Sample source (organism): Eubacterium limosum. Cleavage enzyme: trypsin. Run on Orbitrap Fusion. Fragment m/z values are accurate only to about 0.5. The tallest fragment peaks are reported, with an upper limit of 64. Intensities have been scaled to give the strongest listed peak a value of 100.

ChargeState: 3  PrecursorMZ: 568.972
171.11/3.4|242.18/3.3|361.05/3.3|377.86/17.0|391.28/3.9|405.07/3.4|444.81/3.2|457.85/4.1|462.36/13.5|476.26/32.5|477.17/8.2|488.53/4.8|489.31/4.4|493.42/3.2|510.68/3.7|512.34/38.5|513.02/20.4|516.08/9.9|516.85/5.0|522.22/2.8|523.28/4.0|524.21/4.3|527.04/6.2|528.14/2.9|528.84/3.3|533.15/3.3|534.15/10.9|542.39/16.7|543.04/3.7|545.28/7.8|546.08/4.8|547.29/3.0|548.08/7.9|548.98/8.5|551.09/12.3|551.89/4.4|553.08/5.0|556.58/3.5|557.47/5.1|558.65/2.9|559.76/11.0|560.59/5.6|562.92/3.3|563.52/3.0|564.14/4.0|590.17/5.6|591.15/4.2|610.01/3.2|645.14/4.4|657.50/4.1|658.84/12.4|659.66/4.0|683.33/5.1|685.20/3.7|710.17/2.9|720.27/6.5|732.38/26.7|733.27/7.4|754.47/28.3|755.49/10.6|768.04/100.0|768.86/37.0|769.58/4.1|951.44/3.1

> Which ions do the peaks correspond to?
657.50 → y7+
754.47 → y8+ +P
377.86 → y8++
457.85 → y9++ +C(cam)
493.42 → y10++ +A
658.84 → y13++ +HGH
732.38 → y14++ +F
768.04 → y15++ +A
512.34 → y15+++
171.11 → b2+ +AV
242.18 → b3+ +A
720.27 → b7+
951.44 → b9+ +AC(cam)
476.26 → b9++
516.08 → b10-H2O++
755.49 → y8+ 13C

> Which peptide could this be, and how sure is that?
AVAFHGHAC(cam)PGLAIGVK (confident, 99%)

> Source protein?
FmdE family protein (PTZ04_09195, A0ABT5UNB1), residues 9 to 25 (not unique: other genes encoding it, 2).

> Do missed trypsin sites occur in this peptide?
No, none.

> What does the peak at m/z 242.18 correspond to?
For m/z 242.18, the assignment is b3+: the first 3 residues (AVA), charge 1+.

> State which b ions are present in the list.
b2, b3, b7 and b9.